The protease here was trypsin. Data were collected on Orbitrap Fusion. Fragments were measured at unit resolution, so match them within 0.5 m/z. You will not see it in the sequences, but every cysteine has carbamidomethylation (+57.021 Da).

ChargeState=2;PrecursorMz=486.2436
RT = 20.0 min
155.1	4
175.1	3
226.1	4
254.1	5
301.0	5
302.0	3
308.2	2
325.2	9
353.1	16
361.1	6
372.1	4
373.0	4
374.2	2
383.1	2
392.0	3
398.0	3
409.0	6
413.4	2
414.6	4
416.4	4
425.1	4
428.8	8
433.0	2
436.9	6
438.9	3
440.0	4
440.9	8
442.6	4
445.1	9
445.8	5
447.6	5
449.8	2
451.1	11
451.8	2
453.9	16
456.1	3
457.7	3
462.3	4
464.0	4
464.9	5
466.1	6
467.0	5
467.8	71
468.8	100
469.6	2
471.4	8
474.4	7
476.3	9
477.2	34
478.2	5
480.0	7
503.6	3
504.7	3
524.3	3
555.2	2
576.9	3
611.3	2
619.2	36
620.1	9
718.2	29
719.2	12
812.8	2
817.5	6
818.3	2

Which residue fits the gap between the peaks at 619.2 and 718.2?
A gap of 99.0 fits valine (V), residue mass 99.1.

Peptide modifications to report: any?
No reportable modification.

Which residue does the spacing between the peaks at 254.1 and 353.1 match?
The interval measures 99.0 and matches valine (V), residue mass 99.1.

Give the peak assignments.
155.1 (b2), 175.1 (y1), 226.1 (a3), 254.1 (b3), 325.2 (a4), 353.1 (b4), 361.1 (y3), 477.2 (prec-H2O²⁺), 611.3 (b6), 619.2 (y5), 620.1 (y5 iso1), 718.2 (y6), 719.2 (y6 iso1)

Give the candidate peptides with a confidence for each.
GPVVEEADR
P(correct): 0.99

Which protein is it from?
alanine transaminase (B2M23_13150, A0AAC9QUW8), residues 19 to 27 (not unique: other genes encoding it, 2).

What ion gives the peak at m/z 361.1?
m/z 361.1 corresponds to y3, i.e. the last 3 residues (ADR), charge 1+.

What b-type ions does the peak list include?
b2, b3, b4 and b6.

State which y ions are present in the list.
y1, y3, y5 and y6.